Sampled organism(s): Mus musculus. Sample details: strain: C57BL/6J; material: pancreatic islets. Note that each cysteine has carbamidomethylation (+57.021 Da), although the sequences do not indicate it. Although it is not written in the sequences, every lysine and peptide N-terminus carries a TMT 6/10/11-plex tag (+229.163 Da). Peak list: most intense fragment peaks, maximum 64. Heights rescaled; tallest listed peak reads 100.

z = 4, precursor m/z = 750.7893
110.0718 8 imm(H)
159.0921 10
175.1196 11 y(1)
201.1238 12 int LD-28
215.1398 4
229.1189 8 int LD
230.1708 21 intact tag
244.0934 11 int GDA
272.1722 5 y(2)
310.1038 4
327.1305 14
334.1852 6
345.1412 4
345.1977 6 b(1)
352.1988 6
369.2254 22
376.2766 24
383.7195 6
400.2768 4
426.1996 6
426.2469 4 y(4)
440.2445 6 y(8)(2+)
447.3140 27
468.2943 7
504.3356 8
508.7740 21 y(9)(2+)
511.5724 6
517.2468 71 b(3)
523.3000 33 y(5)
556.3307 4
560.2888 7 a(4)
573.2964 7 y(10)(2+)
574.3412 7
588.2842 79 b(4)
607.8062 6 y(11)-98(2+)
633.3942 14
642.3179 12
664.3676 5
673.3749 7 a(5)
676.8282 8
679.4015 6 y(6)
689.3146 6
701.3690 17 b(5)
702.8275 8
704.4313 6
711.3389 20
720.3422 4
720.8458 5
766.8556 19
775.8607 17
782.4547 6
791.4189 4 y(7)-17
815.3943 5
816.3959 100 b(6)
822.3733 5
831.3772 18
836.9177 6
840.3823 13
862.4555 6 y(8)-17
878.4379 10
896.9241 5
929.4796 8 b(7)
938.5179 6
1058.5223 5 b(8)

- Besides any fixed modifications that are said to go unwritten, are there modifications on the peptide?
  Yes, the following: phosphorylation on S10, phosphorylation on S11, phosphorylation on S12 and phosphorylation on S13.

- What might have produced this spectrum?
  DGDALDLEES(+79.97)S(+79.97)S(+79.97)S(+79.97)EHAERPPGPR (confidence 98%)